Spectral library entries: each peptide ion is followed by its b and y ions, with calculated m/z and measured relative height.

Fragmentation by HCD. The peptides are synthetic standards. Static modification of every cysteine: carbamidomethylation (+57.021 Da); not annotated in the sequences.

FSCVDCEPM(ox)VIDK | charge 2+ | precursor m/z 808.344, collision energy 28
147.113 0.100 y1
235.108 0.100 b2
262.140 0.390 y2
375.224 0.270 y3
395.138 0.360 b3
474.292 0.100 y4
494.207 0.100 b4
609.234 0.110 b5
621.328 0.040 y5
691.293 0.240 y11++
718.380 0.710 y6
734.809 0.050 y12++
847.423 0.180 y7
898.307 0.070 b7
1007.454 0.340 y8
1122.481 1.000 y9
1142.395 0.030 b9
1221.549 0.350 y10
1241.464 0.040 b10
1354.548 0.020 b11
1381.580 0.070 y11
1469.575 0.010 b12

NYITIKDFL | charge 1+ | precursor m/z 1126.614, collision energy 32
278.114 1.000 b2
391.198 0.700 b3
492.245 0.500 b4
522.292 0.570 y4
605.329 0.090 b5
635.376 0.100 y5
736.424 0.090 y6
848.451 0.260 b7
995.520 0.090 b8

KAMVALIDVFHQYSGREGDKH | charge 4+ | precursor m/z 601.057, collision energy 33
156.077 1.000 y1
200.139 0.070 b2
284.172 0.100 y2
331.180 0.050 b3
430.248 0.050 b4
438.538 0.070 y11+++
456.220 0.010 y4
487.560 0.040 y12+++
501.285 0.060 b5
520.583 0.030 y13+++
524.744 0.030 y9++
558.925 0.020 y14+++
588.773 0.070 y10++
613.342 0.010 b11++
614.369 0.090 b6
634.315 0.030 y16+++
657.303 0.130 y11++
657.994 0.020 y17+++
691.017 0.010 y18+++
706.686 0.030 b19+++
727.453 0.010 b7
730.837 0.070 y12++
749.384 0.030 b20+++
780.371 0.050 y13++
798.385 0.010 y7
837.885 0.110 y14++
842.480 0.050 b8
885.417 0.030 y8
894.427 0.100 y15++
941.549 0.020 b9
950.969 0.050 y16++
986.487 0.100 y17++
1036.021 0.030 y18++
1048.481 0.040 y9
1059.526 0.010 b19++
1176.539 0.020 y10

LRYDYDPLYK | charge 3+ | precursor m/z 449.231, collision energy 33
147.113 0.160 y1
260.660 0.240 y4++
270.192 0.090 b2
274.645 0.050 b4++
310.176 0.440 y2
423.260 0.170 y3
433.256 0.040 b3
520.313 0.490 y4
548.283 1.000 b4
635.340 0.040 y5
711.346 0.200 b5
826.373 0.220 b6